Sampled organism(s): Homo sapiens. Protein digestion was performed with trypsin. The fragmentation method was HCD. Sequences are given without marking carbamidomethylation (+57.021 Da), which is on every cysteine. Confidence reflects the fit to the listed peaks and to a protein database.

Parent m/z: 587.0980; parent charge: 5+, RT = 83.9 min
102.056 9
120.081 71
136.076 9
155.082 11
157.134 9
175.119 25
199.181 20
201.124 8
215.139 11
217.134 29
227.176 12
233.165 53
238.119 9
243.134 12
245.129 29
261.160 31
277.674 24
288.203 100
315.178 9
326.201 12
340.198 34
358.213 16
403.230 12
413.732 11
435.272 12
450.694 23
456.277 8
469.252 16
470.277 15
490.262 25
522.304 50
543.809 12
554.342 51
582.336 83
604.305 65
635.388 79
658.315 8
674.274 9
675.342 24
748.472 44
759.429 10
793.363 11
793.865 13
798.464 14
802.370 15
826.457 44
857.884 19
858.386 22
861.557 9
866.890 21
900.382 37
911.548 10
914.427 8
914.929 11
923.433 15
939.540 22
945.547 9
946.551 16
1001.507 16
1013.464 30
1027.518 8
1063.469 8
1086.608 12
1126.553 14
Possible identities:
1. GTRPGIPFLFLEASDRDEPGTANSDLR [very high, 99%]
Modified residues: none
Elemental formula: C127H199N37O43
Theoretical neutral mass: 2930.4522 Da
Precursor error: +0.5 ppm
Cleavages seen: 16 of 26
Source protein: Cadherin-16 (CDH16, O75309)
Protein positions: 138-164
Taxon: Homo sapiens
Measured neutral mass: 2930.454 Da
Order not shown by the fragments: G1-R3, P4-G5, A13-E18, P19-T21
Marked peaks:
m/z 175.119: y1
m/z 288.203: y2
m/z 403.230: y3
m/z 490.262: y4
m/z 604.305: y5
m/z 675.342: y6
m/z 802.370: y15^2+
m/z 866.890: y16^2+
m/z 923.433: y17^2+
m/z 315.178: b3
m/z 469.252: b5
m/z 582.336: b6
m/z 340.198: b7^2+
m/z 826.457: b8
m/z 413.732: b8^2+
m/z 939.540: b9
m/z 470.277: b9^2+
m/z 1086.608: b10
m/z 543.809: b10^2+
m/z 1001.507: b18^2+
m/z 658.315: y6-17
m/z 793.363: y15-18^2+
m/z 857.884: y16-18^2+
m/z 914.427: y17-18^2+
m/z 554.342: a6
m/z 798.464: a8
m/z 911.548: a9
m/z 155.082: internal PG
m/z 215.139: internal LE-28
m/z 217.134: internal PF-28
m/z 233.165: internal FL-28
m/z 243.134: internal LE
m/z 245.129: internal PF
m/z 261.160: internal FL
m/z 358.213: internal IPF
m/z 102.056: imm(E)
m/z 120.081: imm(F)
m/z 793.865: y15-18^2+ M+1
m/z 858.386: y16-18^2+ M+1
m/z 914.929: y17-18^2+ M+1